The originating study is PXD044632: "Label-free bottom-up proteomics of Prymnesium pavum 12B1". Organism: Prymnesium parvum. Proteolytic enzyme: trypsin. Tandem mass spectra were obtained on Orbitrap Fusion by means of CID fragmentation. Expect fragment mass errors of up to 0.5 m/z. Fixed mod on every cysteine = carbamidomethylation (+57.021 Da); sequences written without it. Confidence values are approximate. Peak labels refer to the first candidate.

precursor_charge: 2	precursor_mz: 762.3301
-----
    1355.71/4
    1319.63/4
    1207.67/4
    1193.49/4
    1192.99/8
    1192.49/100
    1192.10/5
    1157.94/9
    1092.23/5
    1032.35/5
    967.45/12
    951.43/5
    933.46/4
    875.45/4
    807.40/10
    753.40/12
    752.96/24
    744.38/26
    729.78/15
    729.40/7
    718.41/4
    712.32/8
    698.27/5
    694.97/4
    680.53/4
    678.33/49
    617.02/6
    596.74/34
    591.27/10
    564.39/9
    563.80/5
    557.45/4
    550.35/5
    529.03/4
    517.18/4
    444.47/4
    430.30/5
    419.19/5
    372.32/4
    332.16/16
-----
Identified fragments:
591.27	y5
807.40	y7
967.45	y8
1192.49	y10
596.74	y10^2+
1355.71	y11
678.33	y11^2+
332.16	b3
557.45	b5
933.46	b8
1032.35	b9
753.40	parent-H2O^2+
Leading candidate: PAYPQCTDVEMGR - almost certain, 99%
Modifications: only the fixed ones
Theoretical neutral mass: 1522.6544 Da
Mass error: -5.8 ppm
Explained intensity: 57%
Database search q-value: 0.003
Protein: Uncharacterized protein (AB1Y20_015700, A0AB34K1P7)
Residues: 100-112
Taxon: Prymnesium parvum
Stretches of unproven order: P1-A2, P4-Q5, T7-D8, E10-R13